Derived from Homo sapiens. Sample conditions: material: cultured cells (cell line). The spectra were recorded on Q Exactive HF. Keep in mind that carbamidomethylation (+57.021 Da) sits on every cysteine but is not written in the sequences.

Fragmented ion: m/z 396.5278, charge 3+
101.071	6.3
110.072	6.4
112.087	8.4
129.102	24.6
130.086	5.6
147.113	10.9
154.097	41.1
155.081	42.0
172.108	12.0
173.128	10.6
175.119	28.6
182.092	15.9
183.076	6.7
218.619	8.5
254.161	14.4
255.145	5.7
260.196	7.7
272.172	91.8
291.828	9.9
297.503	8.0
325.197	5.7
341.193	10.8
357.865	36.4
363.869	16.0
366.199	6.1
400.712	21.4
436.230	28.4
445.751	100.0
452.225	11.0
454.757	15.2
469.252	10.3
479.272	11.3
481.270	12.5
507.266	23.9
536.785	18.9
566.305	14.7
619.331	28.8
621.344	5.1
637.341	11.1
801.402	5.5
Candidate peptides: {"QAPRAPQS[Phospho]PR": "99%"}
Molecular formula: C46H79N18O17P | Calculated monoisotopic mass: 1186.5608 Da | Matched intensity: 58% | Bond coverage: 3 of 9 | Protein match: Nucleoprotein TPR (TPR, P12270) | Location: 2066-2075 | Order not fixed by the main ion series: Q1-P6, Q7-S8
Interpreted peaks:
- 175.119: y1
- 272.172: y2
- 621.344: b6
- 254.161: y2-H2O
- 255.145: y2-NH3
- 341.193: y3-H3PO4
- 469.252: y4-H3PO4
- 566.305: y5-H3PO4
- 637.341: y6-H3PO4
- 445.751: y8-H3PO4^2
- 481.270: y9-H3PO4^2
- 182.092: b2-H2O
- 183.076: b2-NH3
- 436.230: b4-NH3
- 218.619: b4-NH3^2
- 507.266: b5-NH3
- 366.199: b7-H2O^2
- 101.071: a1
- 172.108: a2
- 363.869: parent-H3PO4^3
- 325.197: internal APR
- 112.087: immonium R-NH3